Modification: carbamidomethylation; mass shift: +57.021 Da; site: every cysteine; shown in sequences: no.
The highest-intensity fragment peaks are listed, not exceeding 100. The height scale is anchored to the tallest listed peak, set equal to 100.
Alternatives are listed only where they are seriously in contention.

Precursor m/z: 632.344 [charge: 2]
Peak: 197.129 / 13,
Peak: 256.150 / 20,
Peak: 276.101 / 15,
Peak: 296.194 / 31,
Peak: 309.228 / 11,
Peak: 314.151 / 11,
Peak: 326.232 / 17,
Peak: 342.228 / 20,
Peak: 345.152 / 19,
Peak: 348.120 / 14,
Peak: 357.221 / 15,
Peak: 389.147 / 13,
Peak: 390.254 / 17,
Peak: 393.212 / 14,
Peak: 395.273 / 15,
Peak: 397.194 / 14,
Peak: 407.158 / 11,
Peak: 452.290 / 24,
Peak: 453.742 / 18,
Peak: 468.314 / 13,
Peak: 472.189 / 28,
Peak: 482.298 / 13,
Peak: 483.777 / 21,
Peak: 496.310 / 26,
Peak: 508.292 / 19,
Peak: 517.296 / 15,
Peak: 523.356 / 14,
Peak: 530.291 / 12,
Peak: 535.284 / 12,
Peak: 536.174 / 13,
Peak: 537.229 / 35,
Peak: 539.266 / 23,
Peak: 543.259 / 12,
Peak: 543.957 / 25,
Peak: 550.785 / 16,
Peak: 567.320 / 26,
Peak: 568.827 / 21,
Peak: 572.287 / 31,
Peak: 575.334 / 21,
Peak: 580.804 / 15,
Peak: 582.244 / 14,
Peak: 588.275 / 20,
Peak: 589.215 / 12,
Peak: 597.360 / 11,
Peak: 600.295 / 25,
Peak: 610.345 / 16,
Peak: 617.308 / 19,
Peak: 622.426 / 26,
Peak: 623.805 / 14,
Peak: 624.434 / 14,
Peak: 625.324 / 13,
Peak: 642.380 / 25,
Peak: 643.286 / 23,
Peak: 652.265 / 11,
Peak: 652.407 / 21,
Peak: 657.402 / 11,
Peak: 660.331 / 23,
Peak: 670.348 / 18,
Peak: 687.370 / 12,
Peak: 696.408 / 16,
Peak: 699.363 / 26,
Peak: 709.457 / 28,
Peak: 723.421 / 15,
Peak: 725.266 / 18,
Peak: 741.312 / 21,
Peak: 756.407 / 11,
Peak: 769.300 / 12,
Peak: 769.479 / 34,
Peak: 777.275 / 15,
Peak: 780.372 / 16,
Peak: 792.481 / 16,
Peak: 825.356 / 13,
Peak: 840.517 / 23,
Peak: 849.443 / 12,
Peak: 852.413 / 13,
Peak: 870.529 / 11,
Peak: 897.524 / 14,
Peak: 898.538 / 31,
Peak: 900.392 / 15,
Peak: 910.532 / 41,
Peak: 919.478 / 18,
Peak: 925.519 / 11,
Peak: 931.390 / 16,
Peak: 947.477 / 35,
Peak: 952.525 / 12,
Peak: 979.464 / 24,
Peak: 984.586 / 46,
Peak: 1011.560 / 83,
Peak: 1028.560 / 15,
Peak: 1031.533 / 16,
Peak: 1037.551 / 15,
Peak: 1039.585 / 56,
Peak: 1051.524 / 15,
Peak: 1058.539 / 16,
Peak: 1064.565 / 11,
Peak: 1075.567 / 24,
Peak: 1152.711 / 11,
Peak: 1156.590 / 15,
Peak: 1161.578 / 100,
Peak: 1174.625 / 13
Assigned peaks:
407.158 y4-NH3
523.356 b5
622.426 b6
709.457 b7
741.312 y7
897.524 b9
1011.560 b10
1174.625 b11
Putative peptide: VKPVVVSMGNYA
ID confidence: 0.90
Modifications: none
Formula: C57H94N14O16S
Monoisotopic mass: 1262.6693 Da
Share of listed intensity explained: 10%
Bond coverage: 6 of 11
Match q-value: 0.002
Peptide ends: one end was not made by the enzyme
Order taken from the database: V1-V5, M8-G9

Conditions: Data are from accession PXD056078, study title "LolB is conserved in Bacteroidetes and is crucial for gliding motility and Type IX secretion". The sample was obtained from Flavobacterium johnsoniae. Enzyme: trypsin. The spectra were recorded on timsTOF Pro.